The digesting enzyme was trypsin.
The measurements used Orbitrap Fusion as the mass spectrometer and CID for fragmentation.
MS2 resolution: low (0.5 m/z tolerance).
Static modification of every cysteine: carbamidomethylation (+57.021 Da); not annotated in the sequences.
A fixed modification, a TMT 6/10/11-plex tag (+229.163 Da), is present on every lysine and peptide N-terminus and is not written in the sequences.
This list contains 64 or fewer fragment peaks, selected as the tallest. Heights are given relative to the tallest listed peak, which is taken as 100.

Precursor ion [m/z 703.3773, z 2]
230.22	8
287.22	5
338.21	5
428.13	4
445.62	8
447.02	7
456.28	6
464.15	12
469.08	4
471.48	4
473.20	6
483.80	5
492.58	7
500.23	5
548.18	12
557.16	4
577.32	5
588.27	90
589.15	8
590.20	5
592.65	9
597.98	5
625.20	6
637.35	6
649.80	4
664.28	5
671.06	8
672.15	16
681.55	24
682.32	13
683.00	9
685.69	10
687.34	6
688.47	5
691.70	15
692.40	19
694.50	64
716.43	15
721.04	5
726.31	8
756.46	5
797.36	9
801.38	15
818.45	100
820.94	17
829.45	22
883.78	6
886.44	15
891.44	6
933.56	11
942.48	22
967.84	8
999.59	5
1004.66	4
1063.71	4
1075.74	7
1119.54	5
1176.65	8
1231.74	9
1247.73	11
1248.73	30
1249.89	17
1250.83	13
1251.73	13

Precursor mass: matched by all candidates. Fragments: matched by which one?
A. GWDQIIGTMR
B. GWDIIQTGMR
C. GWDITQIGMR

A, namely GWDQIIGTMR. Counting the matched b and y ions gives 13 for A, 10 for B and 7 for C.

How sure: near certain, 99%
What each peak is: b1 287.22 | y4 464.15 | b2 473.20 | y5 577.32 | b3 588.27 | b3 M+1 589.15 | parent-18^2 694.50 | b4 716.43 | y7-17 or a5 801.38 | y7 818.45 | b5 829.45 | y8 933.56 | b6 942.48 | b7 999.59 | y9 1119.54 | b9 1231.74